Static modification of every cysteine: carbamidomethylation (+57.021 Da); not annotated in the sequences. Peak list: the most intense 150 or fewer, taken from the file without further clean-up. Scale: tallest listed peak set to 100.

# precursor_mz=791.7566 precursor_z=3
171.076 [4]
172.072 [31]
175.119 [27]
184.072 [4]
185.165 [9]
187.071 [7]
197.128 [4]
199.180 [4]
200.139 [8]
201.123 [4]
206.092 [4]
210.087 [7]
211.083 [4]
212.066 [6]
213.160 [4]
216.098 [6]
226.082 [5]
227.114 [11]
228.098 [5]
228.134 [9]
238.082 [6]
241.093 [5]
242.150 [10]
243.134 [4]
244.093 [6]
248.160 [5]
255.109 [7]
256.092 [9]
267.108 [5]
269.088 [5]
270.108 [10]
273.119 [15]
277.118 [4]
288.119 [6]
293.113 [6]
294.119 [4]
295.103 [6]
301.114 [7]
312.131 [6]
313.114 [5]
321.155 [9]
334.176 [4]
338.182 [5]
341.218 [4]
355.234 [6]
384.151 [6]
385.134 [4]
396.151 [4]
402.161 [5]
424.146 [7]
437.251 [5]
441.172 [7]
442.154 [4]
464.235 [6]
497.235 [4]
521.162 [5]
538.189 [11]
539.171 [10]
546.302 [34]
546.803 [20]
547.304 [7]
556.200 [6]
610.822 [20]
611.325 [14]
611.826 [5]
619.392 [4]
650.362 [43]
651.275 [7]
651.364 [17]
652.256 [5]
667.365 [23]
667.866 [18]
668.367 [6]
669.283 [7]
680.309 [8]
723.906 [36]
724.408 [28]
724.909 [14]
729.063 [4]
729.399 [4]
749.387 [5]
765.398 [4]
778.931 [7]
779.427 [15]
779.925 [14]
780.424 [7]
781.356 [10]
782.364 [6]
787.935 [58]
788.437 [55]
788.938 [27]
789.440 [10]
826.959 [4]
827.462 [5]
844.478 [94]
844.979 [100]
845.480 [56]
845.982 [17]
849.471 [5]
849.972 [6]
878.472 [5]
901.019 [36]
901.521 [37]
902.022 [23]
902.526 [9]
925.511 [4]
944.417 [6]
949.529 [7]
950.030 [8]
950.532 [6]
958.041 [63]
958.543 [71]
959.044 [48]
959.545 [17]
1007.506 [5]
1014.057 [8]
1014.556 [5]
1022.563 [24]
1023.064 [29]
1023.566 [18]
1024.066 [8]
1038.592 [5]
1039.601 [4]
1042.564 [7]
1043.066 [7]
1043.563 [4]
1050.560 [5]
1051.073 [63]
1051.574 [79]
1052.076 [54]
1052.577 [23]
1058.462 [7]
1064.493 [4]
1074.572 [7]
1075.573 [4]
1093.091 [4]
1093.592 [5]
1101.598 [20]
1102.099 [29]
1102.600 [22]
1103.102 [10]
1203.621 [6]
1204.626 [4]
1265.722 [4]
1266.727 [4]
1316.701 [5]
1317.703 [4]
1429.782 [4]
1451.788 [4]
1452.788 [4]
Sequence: GNTGENLLQLLEGRLDNVVYR (99%)
Mods: none
Theoretical neutral mass: 2372.2448 Da
Precursor error: +1.3 ppm
Share of listed intensity explained: 85%
Cleavages seen: 16 of 20
From protein: Small ribosomal subunit protein uS4 (rpsD, B6EPU8)
Protein positions: 84-104
Taxon: Aliivibrio salmonicida
Observed mass: 2372.248 Da
Residues the ladder does not order: G1-N2, G13-R14, L15-D16, N17-V18
Identified fragments: 844.98 (y14^2 13C), 844.48 (y14^2), 1051.57 (y18^2 13C), 958.54 (y16^2 13C), 958.04 (y16^2), 1051.07 (y18^2), 787.94 (y13^2), 845.48 (y14^2 13C2), 788.44 (y13^2 13C), 1052.08 (y18^2 13C2), 959.04 (y16^2 13C2), 650.36 (y5), 901.52 (y15^2 13C), 901.02 (y15^2), 723.91 (y12^2), 546.30 (y9^2), 172.07 (b2), 1023.06 (y17^2 13C), 1102.10 (y19^2 13C), 724.41 (y12^2 13C), 788.94 (y13^2 13C2), 175.12 (y1), 1022.56 (y17^2), 667.37 (y11^2), 1052.58 (y18^2 13C3), 902.02 (y15^2 13C2), 1102.60 (y19^2 13C2), 1101.60 (y19^2), 546.80 (y9^2 13C), 610.82 (y10^2), 1023.57 (y17^2 13C2), 667.87 (y11^2 13C), 959.55 (y16^2 13C3), 845.98 (y14^2 13C3), 651.36 (y5 13C), 779.43 (y13-NH3^2), 273.12 (b3), 779.93 (y13-NH3^2 13C), 724.91 (y12^2 13C2), 611.33 (y10^2 13C), 1103.10 (y19^2 13C3), 242.15 (LQ internal), 270.11 (TGE-H2O internal), 789.44 (y13^2 13C3), 321.16 (y2-NH3), 228.13 (NL internal), 256.09 (b3-NH3), 902.53 (y15^2 13C3), 1024.07 (y17^2 13C3), 1014.06 (y17-NH3^2), 950.03 (y16-NH3^2 13C), 200.14 (NL-CO internal), 255.11 (b3-H2O), 441.17 (b5-H2O), 187.07 (GE internal), 669.28 (b7-NH3), 778.93 (y13-H2O^2), 1042.56 (y18-NH3^2), 780.42 (y13-NH3^2 13C2), 1074.57 (y9-NH3), 1043.07 (y18-NH3^2 13C), 949.53 (y16-NH3^2), 301.11 (GEN internal), 547.30 (y9^2 13C2), 312.13 (b4-H2O), 288.12 (TGE internal), 244.09 (EN internal), 668.37 (y11^2 13C2), 556.20 (b6-NH3), 216.10 (NT internal), 950.53 (y16-NH3^2 13C2), 1203.62 (y10-NH3), 355.23 (LLQ internal), 1014.56 (y17-NH3^2 13C), 313.11 (b4-NH3), 338.18 (y2), 1316.70 (y11-NH3), 402.16 (NTGE internal), 226.08 (EN-H2O internal), 878.47 (y7), 611.83 (y10^2 13C2), 437.25 (y3), 1429.78 (y12-NH3), 1043.56 (y18-NH3^2 13C2), 243.13 (LE internal), 1075.57 (y9-NH3 13C), 442.15 (b5-NH3), 341.22 (NLL internal), 1317.70 (y11-NH3 13C), 1204.63 (y10-NH3 13C)
Probable second peptide in the scan: IVGYFETDFMLNYTTDSETK, 3+, precursor 792.03. Ions: 213.16 (b2), 248.16 (y2), 464.24 (y4), 680.31 (y6), 781.36 (y7), 944.42 (y8), 1058.46 (y9)

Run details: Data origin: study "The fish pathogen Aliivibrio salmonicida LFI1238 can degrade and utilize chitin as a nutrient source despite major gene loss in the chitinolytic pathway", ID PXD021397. Organism(s): Aliivibrio salmonicida LFI1238. Sample details: strain: LFI1238; medium: minimal medium with 1% beta-chitin as sole carbon source; time: mid-exponential phase. The protease here was trypsin. Acquisition details: instrument Q Exactive, fragmentation HCD.